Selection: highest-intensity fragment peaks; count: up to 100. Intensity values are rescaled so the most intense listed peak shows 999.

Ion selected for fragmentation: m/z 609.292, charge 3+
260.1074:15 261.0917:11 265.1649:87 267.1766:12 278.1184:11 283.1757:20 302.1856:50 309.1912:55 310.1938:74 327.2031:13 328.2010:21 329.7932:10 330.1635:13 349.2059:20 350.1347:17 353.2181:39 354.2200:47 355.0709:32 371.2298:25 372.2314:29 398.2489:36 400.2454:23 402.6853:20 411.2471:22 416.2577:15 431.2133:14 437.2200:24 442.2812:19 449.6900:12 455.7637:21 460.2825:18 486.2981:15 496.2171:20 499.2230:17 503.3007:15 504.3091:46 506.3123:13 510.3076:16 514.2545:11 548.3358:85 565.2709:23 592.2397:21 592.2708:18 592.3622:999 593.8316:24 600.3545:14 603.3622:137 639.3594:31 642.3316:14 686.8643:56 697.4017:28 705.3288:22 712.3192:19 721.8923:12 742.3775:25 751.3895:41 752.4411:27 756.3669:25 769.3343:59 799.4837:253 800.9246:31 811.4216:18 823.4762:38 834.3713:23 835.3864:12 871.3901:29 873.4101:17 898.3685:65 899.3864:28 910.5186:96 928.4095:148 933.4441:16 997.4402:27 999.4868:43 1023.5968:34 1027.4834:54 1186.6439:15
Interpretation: GLETTLDVVEGM[+15.9949]QFDR
ID confidence: 90%
Mods: oxidation on M12 | Chemical formula: C77H124N20O29S | Calculated mass: 1824.8564 Da | Matched intensity: 9% | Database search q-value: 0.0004 | Residues the ladder does not order: G1-V8, F14-R16
Ions assigned: 898.3685: y7 | 769.3343: y6 | 997.4402: y8 | 437.2200: y3 | 565.2709: y4 | 834.3713: y7-CH4SO | 705.3288: y6-CH4SO | 712.3192: y5 | 811.4216: b8-H2O | 499.2230: y8 2+ | 933.4441: y8-CH4SO | 449.6900: y7 2+

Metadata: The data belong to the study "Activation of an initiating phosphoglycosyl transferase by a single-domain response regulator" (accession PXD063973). Taxonomy: Myxococcus xanthus DK 1622. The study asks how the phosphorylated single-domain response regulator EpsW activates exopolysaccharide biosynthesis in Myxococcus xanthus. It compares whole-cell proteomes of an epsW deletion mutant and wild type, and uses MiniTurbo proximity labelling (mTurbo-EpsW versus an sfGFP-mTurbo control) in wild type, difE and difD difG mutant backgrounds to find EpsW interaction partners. Recorded for this sample: strain: DK1622 background; material: cells. The protein sample was treated with trypsin for digestion. Mass spectrometer Orbitrap Exploris 480, fragmentation HCD.